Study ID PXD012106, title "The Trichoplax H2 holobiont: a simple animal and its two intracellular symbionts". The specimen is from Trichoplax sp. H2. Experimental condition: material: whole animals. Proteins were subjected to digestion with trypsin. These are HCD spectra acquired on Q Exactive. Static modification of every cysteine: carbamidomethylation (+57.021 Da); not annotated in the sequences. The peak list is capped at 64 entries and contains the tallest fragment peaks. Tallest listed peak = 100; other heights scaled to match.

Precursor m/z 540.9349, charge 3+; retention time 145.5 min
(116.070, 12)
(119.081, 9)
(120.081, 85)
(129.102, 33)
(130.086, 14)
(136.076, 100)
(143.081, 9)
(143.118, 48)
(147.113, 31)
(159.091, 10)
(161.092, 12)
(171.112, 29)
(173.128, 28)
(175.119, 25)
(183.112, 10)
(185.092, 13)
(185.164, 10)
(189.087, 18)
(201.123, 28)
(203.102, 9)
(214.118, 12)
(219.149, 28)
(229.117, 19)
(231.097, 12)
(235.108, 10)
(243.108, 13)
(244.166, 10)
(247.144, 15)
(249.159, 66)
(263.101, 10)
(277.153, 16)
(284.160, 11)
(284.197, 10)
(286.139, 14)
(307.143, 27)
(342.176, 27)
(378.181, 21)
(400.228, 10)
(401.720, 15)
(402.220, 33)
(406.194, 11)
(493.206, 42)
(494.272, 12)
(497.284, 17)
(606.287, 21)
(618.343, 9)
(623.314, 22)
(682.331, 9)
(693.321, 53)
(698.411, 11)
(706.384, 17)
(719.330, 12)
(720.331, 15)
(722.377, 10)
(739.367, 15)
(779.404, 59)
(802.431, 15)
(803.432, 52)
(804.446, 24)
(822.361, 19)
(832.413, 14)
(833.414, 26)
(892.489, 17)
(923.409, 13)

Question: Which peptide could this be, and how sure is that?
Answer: VNQIGSVTESIDACK
Confidence: 0.99

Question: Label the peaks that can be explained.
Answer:
ion	m/z
y_6	693.321
y_4	493.206
y_1-H2O	129.102
y_1	147.113
b_3	342.176
y_2	307.143
y_3	378.181
y_5	606.287
y_7	822.361
y_1-NH3	130.086
y_8	923.409
b_2	214.118
b_5-H2O	494.272

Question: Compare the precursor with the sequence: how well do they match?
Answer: The theoretical value, m/z 540.9348, yields a relative error of +0.2 ppm.

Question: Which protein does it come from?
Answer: Enolase (TRIADDRAFT_37880, B3RZY5, Trichoplax adhaerens), residues 349 to 363.